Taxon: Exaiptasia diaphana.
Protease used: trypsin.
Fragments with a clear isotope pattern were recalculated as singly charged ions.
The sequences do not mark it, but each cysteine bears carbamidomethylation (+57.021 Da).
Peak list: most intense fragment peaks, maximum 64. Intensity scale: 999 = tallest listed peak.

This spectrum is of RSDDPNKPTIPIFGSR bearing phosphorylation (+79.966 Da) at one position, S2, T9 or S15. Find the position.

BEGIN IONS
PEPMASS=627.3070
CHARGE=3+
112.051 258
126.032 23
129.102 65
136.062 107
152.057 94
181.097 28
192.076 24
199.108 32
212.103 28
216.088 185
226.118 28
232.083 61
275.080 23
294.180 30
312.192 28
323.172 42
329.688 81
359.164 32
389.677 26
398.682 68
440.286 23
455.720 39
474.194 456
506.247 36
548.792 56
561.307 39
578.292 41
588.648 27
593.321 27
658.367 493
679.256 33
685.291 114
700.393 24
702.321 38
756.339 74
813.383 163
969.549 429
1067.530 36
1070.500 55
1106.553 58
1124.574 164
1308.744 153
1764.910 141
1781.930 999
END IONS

S15 is the modified position, so the peptide reads RSDDPNKPTIPIFGS(ph)R. Agreement with b9^2 at 506.247, y6 at 756.339 and b10 at 1124.574 is found for S15 but not for T9. S15 accounts for b4 at 474.194, b7 at 813.383 and b10 at 1124.574, which S2 cannot do.

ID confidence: high
Peak identities: 658.367 y6-98 | 474.194 b4 | 969.549 y9-98 | 1124.574 b10 | 813.383 b7 | 1308.744 y12-98 | 685.291 b6 | 329.688 y6-98^2 | 756.339 y6 | 398.682 b7-17^2 | 1106.553 b10-18 | 455.720 b8^2 | 561.307 y5-98 | 1067.530 y9 | 506.247 b9^2 | 199.108 internal PT | 359.164 b3 | 294.180 internal PTI-18 | 181.097 internal PT-18 | 312.192 internal PTI | 212.103 internal PN | 440.286 internal KPTI